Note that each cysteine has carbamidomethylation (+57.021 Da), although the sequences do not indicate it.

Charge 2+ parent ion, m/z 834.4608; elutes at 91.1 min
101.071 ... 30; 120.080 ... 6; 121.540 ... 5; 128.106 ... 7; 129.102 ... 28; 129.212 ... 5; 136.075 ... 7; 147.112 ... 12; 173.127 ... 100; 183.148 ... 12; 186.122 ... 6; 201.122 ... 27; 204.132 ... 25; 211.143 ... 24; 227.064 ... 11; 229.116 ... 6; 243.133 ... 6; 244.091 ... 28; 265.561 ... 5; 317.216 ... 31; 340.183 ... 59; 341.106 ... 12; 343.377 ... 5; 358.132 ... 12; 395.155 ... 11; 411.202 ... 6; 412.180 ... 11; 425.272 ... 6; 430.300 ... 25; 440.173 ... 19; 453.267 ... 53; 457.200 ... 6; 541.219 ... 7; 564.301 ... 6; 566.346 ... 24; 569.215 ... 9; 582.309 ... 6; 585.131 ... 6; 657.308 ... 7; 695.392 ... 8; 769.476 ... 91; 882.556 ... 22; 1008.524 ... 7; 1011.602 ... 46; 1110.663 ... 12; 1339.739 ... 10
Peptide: TVQDNVELPLEILGK (99%)
Modified residues: none
Elemental formula: C74H126N18O25
Calculated mass: 1666.9142 Da
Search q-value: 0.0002
Protein's organism: Streptomyces coelicolor
Precursor neutral mass: 1666.907 Da
Order not fixed by the main ion series: T1-V2, D4-N5, P9-E11
What each peak is: y1 at 147.11; y2 at 204.13; y3 at 317.22; y4 at 430.30; y7 at 769.48; y8 at 882.56; y9 at 1011.60; y10 at 1110.66; y12 at 1339.74; b2 at 201.12; b6 at 657.31; y1-H2O at 129.10; y2-H2O at 186.12; b5-NH3 at 541.22; a2 at 173.13; internal LP-CO at 183.15; internal LP at 211.14; internal VE at 229.12; internal EL at 243.13; internal QD at 244.09; internal ELP at 340.18; internal QDN at 358.13; internal ELPL at 453.27; internal VQDN at 457.20; Imm-Q at 101.07

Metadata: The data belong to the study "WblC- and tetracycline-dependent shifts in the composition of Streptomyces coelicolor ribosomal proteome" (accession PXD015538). The sample was obtained from Streptomyces coelicolor A3(2). Recorded for this sample: strain: A3(2); material: 70S ribosome fraction; genotype: wild type; treatment: untreated. Digestion was done with trypsin. Tandem mass spectra were obtained on Q Exactive by means of HCD fragmentation.